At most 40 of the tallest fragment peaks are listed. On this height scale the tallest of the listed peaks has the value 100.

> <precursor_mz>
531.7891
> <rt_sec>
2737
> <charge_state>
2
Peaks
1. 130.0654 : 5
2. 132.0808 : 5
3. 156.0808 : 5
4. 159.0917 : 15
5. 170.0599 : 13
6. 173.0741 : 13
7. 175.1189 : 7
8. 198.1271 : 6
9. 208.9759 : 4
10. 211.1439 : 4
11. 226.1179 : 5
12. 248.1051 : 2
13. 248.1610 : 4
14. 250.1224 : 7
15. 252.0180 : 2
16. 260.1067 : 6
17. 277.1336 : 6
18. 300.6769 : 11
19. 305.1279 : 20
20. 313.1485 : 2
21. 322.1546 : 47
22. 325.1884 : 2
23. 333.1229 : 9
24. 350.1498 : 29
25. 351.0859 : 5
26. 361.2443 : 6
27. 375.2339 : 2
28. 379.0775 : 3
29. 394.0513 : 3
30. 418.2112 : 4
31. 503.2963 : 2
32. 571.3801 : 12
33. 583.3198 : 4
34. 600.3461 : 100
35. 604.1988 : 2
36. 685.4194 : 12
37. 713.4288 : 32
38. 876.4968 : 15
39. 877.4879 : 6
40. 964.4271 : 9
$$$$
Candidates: {"WYIPQSLR": 0.99}
Modified residues: none
Formula: C51H75N13O12
Calculated mass: 1061.5658 Da
Protein match: Glutamate decarboxylase 1 (GAD1, Q99259)
Protein's organism: Homo sapiens
Observed mass: 1061.564 Da
Stretches of unproven order: S6-L7
Assignments: 600.35 y5, 322.15 a2, 713.43 y6, 350.15 b2, 159.09 imm(W), 876.50 y7, 300.68 y5 2+, 175.12 y1, 226.12 internal-PQ, 583.32 y5-NH3, 211.14 internal-IP, 375.23 y3, 503.30 y4, 313.15 internal-PQS

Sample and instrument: Sample origin: Homo sapiens. Fragmentation: HCD.